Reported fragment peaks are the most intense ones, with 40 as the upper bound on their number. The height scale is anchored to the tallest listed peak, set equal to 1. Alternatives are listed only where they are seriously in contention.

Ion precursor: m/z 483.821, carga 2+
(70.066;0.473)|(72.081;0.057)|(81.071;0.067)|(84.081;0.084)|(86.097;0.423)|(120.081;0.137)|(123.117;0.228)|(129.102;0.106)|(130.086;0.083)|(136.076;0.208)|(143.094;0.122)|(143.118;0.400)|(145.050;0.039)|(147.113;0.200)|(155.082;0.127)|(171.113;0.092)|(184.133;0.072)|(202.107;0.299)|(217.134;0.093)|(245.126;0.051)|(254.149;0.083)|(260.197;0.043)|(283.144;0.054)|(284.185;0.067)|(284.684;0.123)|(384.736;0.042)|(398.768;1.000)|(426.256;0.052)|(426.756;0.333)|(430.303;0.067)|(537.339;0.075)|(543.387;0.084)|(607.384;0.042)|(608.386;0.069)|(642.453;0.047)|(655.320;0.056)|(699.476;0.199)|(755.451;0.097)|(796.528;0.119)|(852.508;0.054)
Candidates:
  GLPGVLGLLK (0.99)
Modified residues: none
Formula: C46H83N11O11
Theoretical neutral mass: 965.6274 Da
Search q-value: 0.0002
Source protein: acetyl-CoA C-acyltransferase (ACAT3, D7G3H4)
Location: 192-201
Residues the ladder does not order: G1-L2, G7-L8
Assignments:
(70.066;0.473) <imm P>|(72.081;0.057) <imm V>|(81.071;0.067) <none>|(84.081;0.084) <imm K-NH3>|(86.097;0.423) <imm L/I>|(120.081;0.137) <none>|(123.117;0.228) <none>|(129.102;0.106) <y1-H2O>|(130.086;0.083) <y1-NH3>|(136.076;0.208) <none>|(143.094;0.122) <none>|(143.118;0.400) <a2>|(145.050;0.039) <none>|(147.113;0.200) <y1>|(155.082;0.127) <int. PG>|(171.113;0.092) <b2>|(184.133;0.072) <none>|(202.107;0.299) <none>|(217.134;0.093) <none>|(245.126;0.051) <none>|(254.149;0.083) <int. PGV>|(260.197;0.043) <y2>|(283.144;0.054) <none>|(284.185;0.067) <none>|(284.684;0.123) <none>|(384.736;0.042) <none>|(398.768;1.000) <y8++>|(426.256;0.052) <none>|(426.756;0.333) <none>|(430.303;0.067) <y4>|(537.339;0.075) <b6>|(543.387;0.084) <y5>|(607.384;0.042) <none>|(608.386;0.069) <none>|(642.453;0.047) <y6>|(655.320;0.056) <none>|(699.476;0.199) <y7>|(755.451;0.097) <none>|(796.528;0.119) <y8>|(852.508;0.054) <none>

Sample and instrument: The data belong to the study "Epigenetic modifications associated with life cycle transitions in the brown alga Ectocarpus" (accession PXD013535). The sample was taken from Ectocarpus siliculosus. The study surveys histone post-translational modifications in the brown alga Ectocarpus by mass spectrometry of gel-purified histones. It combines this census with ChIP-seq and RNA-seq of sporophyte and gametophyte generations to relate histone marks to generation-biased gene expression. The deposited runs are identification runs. Recorded for this sample: strain: Ec32; material: histones from isolated nuclei; extract: acid-extracted histones, SDS-PAGE gel band, protease digest. The digestion used trypsin. How were the spectra acquired? On Q Exactive HF-X, using HCD.